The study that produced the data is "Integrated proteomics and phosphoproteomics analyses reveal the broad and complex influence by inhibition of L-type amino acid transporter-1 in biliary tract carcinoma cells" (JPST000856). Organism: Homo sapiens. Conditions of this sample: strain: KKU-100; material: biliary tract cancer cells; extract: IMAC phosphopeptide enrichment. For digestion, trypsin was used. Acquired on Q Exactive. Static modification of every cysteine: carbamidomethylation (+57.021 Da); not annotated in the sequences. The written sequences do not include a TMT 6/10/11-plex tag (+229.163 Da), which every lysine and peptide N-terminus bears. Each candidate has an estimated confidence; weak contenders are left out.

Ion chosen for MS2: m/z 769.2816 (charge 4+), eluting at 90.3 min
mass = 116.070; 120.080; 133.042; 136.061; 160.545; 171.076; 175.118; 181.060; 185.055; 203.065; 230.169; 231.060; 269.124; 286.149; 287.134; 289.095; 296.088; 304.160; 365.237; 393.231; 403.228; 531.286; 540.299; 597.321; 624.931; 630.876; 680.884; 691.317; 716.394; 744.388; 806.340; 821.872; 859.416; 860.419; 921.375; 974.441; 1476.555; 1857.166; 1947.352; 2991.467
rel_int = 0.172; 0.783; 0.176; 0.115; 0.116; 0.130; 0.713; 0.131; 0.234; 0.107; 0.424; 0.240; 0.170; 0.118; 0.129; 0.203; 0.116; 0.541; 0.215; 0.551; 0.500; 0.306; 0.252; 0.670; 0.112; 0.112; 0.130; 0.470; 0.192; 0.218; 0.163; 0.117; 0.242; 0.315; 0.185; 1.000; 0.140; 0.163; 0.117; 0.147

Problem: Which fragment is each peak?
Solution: 175.118: y1; 304.160: y2; 403.228: y3; 531.286: y4; 691.317: y5; 806.340: y6; 921.375: y7; 393.231: b1; 540.299: b2; 597.321: b3; 744.388: b4; 859.416: b5; 974.441: b6; 286.149: y2-H2O; 287.134: y2-NH3; 365.237: a1; 716.394: a4; 203.065: internal DD-CO; 231.060: internal DD; 289.095: internal CQ; 120.080: imm F; 133.042: imm C(cam); 230.169: intact tag

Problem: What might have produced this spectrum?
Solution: YFGFDDLS[+79.9663]ES[+79.9663]EDDEDDDCQVER, 99%

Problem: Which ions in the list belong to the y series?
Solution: y1, y2, y3, y4, y5, y6 and y7.

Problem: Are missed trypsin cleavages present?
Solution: There are none.

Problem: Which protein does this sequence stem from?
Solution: Wings apart-like protein homolog (WAPL, Q7Z5K2), residues 452 to 473.